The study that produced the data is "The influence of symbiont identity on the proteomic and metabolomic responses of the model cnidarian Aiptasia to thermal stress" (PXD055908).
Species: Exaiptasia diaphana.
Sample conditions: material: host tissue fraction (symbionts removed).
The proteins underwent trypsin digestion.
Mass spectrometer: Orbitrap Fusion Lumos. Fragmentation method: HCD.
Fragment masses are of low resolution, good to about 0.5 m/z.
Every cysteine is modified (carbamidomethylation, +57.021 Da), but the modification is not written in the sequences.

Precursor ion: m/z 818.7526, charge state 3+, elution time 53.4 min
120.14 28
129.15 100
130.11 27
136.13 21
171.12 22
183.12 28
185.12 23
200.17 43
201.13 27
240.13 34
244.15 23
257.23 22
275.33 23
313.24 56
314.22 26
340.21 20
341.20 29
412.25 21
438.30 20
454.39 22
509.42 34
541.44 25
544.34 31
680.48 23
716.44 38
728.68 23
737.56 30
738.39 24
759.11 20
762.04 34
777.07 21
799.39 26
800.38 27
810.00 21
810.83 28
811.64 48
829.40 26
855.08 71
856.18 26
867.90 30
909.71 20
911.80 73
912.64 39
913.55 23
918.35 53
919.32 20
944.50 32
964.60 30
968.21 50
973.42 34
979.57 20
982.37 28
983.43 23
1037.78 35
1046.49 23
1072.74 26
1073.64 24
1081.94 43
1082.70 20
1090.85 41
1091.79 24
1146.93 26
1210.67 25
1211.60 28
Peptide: no confident match